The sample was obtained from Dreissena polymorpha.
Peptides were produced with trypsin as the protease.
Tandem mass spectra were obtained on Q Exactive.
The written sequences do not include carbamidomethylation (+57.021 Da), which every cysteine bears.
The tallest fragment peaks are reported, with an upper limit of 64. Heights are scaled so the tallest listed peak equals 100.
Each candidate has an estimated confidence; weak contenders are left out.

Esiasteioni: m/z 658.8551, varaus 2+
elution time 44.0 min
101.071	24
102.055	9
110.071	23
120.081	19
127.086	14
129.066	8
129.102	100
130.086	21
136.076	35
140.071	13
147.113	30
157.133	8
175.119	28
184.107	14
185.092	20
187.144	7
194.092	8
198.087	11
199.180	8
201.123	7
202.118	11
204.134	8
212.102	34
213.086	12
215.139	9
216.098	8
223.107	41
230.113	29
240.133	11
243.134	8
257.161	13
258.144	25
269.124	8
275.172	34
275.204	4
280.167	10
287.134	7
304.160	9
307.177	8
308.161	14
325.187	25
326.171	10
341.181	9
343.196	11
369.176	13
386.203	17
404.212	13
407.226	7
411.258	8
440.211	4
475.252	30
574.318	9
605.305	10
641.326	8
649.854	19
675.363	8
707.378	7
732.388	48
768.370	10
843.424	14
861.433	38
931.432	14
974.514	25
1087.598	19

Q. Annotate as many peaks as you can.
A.
a1: 101.071
E immonium: 102.055
y1-H2O: 129.102
y1-NH3: 130.086
y1: 147.113
internal-TL-CO: 187.144
internal-TV: 201.123
a2: 202.118
b2-H2O: 212.102
b2-NH3: 213.086
internal-TL: 215.139
b2: 230.113
internal-LE: 243.134
y2-H2O: 257.161
y2-NH3: 258.144
y2: 275.172
b3-H2O: 325.187
b3-NH3: 326.171
b3: 343.196
y3-H2O: 386.203
y3: 404.212
y4: 475.252
y5: 574.318
p-H2O++: 649.854
y6: 675.363
y7: 732.388
y8-H2O: 843.424
y8: 861.433
y9: 974.514
y10: 1087.598

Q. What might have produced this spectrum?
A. QTLLEGTVAEQK
Assignment confidence: firm

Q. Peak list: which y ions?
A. y1, y2, y3, y4, y5, y6, y7, y8, y9 and y10.

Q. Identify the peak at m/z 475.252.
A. You are looking at y4 at m/z 475.252, which corresponds to the last 4 residues (AEQK), charge 1+.